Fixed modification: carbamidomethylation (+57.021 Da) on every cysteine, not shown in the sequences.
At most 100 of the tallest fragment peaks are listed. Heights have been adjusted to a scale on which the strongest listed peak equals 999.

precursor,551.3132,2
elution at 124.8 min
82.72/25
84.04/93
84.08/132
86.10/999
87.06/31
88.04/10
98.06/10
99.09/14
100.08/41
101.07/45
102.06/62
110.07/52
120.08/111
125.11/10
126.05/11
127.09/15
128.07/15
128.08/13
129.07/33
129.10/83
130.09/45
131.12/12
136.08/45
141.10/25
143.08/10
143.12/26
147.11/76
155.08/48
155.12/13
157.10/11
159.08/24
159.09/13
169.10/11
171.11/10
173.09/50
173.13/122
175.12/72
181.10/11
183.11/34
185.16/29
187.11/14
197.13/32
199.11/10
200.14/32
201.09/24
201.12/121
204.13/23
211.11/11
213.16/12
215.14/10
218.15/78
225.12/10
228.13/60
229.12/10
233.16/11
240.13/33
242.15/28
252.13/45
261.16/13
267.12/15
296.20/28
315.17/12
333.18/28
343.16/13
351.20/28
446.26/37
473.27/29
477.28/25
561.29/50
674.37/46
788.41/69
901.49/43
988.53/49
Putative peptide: LSLNIDLDAK (99%)
Monoisotopic mass: 1100.6077 Da
Explained intensity: 62%
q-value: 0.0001
Species: Taeniopygia guttata
Measured neutral mass: 1100.612 Da
Order taken from the database: none
What each peak is:
y1 +K 147.11
y2 +A 218.15
y3 +D 333.18
y4 +L 446.26
y5 +D 561.29
y6 +I 674.37
y7 +N 788.41
y8 +L 901.49
y9 +S 988.53
b2 +LS 201.12
y1-H2O 129.10
y1-NH3 130.09
y2-H2O 200.14
y3-H2O 315.17
b2-H2O 183.11
b3-H2O 296.20
a2 173.13
internal LN 228.13
internal ID 229.12
internal NID 343.16
immonium K-NH3 84.08
immonium L/I 86.10
immonium N 87.06
immonium D 88.04

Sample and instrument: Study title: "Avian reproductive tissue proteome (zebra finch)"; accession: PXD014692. The sample was prepared from Taeniopygia guttata. Recorded for this sample: run type: fraction series; extract: RIPA buffer protein extract, SDS-PAGE in-gel tryptic digest. Proteins were digested with trypsin. Instrument used: Q Exactive. Fragmentation used: HCD.